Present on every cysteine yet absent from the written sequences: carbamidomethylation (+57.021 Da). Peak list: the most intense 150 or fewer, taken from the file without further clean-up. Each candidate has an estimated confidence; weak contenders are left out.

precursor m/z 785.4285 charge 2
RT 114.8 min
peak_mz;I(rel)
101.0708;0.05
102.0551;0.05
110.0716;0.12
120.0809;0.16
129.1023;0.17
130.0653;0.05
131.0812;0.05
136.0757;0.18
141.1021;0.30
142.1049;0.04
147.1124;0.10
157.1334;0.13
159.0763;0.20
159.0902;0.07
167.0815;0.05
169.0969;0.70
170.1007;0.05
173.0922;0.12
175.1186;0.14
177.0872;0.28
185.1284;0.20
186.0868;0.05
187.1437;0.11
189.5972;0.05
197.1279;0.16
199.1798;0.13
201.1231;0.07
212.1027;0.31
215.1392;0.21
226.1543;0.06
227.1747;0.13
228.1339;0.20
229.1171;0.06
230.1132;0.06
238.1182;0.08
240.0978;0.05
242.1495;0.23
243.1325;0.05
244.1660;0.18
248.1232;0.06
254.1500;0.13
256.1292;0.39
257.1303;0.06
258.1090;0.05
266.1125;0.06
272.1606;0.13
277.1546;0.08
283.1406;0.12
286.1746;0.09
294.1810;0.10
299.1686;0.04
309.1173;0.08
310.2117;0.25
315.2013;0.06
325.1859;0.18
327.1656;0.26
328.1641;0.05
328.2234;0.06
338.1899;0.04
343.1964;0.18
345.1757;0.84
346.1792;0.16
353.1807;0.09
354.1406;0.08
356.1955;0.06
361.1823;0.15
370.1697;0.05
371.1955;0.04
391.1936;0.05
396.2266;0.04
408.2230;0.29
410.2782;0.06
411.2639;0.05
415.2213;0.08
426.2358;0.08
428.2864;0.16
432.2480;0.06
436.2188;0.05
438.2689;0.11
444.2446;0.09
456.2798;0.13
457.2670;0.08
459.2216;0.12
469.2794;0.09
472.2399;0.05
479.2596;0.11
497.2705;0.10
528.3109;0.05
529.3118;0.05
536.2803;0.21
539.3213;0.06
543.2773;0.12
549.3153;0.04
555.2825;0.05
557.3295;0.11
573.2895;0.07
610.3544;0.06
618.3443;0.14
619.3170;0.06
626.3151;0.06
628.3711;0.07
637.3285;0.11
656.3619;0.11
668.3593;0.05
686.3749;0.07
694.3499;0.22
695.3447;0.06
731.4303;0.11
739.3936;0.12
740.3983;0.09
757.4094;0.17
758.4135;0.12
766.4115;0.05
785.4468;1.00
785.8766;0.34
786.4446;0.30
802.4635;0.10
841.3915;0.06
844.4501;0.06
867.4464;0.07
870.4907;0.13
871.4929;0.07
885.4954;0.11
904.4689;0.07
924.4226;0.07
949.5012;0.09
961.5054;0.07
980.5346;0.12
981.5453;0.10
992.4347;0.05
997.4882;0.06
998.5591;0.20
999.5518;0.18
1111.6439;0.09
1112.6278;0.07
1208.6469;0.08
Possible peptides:
- LATGITAELQLNPASA | near certain
PTMs: none; Formula: C68H116N18O24; Monoisotopic mass: 1568.8410 Da; Precursor error: +0.9 ppm; Bond coverage: 13 of 15; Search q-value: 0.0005; Protein's organism: Mus musculus; Neutral mass: 1568.842 Da; Specificity: one end was not made by the enzyme
Fragment annotation: 101.0708 -> Q immonium | 102.0551 -> E immonium | 157.1334 -> a2 | 159.0763 -> y2-H2O | 177.0872 -> y2 | 185.1284 -> b2 | 230.1132 -> y3-H2O | 238.1182 -> PAS-H2O internal | 248.1232 -> y3 | 254.1500 -> TGI-H2O internal | 256.1292 -> PAS internal | 257.1303 -> PAS internal M+1 | 272.1606 -> TGI internal | 283.1406 -> NPA internal | 286.1746 -> b3 | 315.2013 -> a4 | 325.1859 -> b4-H2O | 327.1656 -> y4-H2O | 343.1964 -> b4 | 345.1757 -> y4 | 346.1792 -> y4 M+1 | 353.1807 -> ELQ-H2O internal | 356.1955 -> QLN internal | 370.1697 -> NPAS internal | 371.1955 -> ELQ internal | 396.2266 -> LNPA internal | 415.2213 -> ITAE internal | 428.2864 -> a5 | 438.2689 -> b5-H2O | 456.2798 -> b5 | 459.2216 -> y5 | 469.2794 -> LQLN internal | 539.3213 -> b6-H2O | 555.2825 -> y6-NH3 | 557.3295 -> b6 | 610.3544 -> b7-H2O | 628.3711 -> b7 | 739.3936 -> b8-H2O | 740.3983 -> b8-H2O M+1 | 757.4094 -> b8 | 758.4135 -> b8 M+1 | 870.4907 -> b9 | 871.4929 -> b9 M+1 | 980.5346 -> b10-H2O | 981.5453 -> b10-H2O M+1 | 998.5591 -> b10 | 1111.6439 -> b11 | 1208.6469 -> b12-NH3

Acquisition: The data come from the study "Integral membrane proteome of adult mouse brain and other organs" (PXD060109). The sample is from Mus musculus. Experimental condition: genotype: wild type; material: intestine; extract: integral membrane fraction (carbonate-extracted); time: adult. Proteins were proteolysed with trypsin.